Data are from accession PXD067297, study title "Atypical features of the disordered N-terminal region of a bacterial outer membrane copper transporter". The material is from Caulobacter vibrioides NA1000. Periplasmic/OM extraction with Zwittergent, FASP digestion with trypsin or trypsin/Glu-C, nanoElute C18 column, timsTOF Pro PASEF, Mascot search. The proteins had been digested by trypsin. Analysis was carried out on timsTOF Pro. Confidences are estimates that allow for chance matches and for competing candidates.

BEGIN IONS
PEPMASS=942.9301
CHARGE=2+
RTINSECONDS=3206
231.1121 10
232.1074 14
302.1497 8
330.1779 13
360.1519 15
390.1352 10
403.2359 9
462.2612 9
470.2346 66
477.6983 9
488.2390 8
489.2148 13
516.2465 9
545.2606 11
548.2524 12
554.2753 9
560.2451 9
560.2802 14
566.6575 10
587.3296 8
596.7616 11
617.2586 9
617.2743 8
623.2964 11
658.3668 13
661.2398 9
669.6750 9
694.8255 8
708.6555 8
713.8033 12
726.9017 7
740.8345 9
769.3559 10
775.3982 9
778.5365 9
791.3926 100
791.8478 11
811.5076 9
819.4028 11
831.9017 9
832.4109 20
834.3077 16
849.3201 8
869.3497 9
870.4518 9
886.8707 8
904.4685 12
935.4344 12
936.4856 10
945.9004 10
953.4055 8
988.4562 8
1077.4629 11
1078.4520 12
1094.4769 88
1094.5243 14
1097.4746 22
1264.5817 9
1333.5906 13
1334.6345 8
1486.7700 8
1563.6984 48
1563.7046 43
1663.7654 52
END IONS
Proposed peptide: AGVTC(+57.02)AGGC(+57.02)FIPAAFTVAD (prob. 0.90)
Mods: carbamidomethylation on C5 and carbamidomethylation on C9; Molecular formula: C82H125N21O26S2; Monoisotopic mass: 1883.8546 Da; Mass error: -4.8 ppm; Backbone bonds with an ion: 8 of 18; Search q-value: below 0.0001; Source protein: TonB-dependent outer membrane channel HutA (hutA, A0A0H3CA06); Protein positions: 656-674; Protein's organism: Caulobacter vibrioides
Peak annotations:
ion	m/z
y6	623.2964
y8	791.3926
y9	904.4685
b5	489.2148
b6	560.2451
b7	617.2743
b9	834.3077
b11	1094.4769
b14	1333.5906
b16-18	1563.7046